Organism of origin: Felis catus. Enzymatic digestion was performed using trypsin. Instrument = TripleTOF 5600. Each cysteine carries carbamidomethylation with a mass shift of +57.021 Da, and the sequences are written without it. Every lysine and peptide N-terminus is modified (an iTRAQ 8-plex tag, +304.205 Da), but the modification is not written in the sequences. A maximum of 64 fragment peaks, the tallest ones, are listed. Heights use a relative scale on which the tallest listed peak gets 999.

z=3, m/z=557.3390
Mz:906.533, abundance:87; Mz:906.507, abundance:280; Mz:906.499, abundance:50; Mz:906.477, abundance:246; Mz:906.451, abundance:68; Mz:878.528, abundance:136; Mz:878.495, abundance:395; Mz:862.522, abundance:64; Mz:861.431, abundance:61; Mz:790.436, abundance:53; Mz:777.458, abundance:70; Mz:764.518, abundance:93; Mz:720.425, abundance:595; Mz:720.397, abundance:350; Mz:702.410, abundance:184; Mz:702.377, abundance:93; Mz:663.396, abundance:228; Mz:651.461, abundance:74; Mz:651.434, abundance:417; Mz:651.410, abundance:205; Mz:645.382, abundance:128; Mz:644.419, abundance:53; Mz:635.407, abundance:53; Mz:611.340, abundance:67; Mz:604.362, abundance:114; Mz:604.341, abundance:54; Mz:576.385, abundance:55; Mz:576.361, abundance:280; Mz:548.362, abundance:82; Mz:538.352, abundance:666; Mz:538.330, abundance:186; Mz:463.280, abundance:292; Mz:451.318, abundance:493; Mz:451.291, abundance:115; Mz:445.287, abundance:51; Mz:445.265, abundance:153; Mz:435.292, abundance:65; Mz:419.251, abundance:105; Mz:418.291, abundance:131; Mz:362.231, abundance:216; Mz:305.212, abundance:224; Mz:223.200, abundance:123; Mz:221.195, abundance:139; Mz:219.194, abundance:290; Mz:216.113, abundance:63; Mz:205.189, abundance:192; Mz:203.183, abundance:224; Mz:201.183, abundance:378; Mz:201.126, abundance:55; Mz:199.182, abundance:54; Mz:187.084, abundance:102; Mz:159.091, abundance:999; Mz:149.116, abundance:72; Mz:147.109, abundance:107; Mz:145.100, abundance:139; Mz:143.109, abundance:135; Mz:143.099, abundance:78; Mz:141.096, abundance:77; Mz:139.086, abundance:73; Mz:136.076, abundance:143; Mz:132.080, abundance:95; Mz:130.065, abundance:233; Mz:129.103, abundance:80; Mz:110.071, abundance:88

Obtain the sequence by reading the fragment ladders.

With a charge of 3+, the precursor at m/z 557.3390 amounts to 1668.995 Da as a neutral molecule.

y ladder, read from the C-terminal end, beginning with water plus a proton (19.018):
y1 451.318: +432.300 = K(+304.21)
y2 538.352: +87.034 = S
y3 651.434: +113.082 = L/I
y4 764.518: +113.084 = L/I
Beyond the last y ion, up to the whole peptide (MH+): 905.48 = residues left unassigned

Take a proton (1.007) as the start and read the b series from the N-terminus:
b1 362.231: +361.224 = G with the terminal +304.21
b2 463.280: +101.049 = T
b3 576.361: +113.081 = L/I
b4 663.396: +87.035 = S
b5 720.425: +57.029 = G
b6 906.499: +186.074 = W

The peptide assignment is GTLSGWILSK, for which the calculated mass is 1669.002 Da. Caveat: nothing in these steps tells L from I.

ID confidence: 0.99
Fragment assignments:
W immonium 159.091
y2 538.352
b5 720.425
y1 451.318
y3 651.434
b2 463.280
b3 576.361
b4 663.396
intact tag 305.212
b1 362.231
b5-H2O 702.410
b2-H2O 445.265
b4-H2O 645.382
y8^2 604.362
y4 764.518
a3 548.362
a2 435.292
a4 635.407
b6 906.499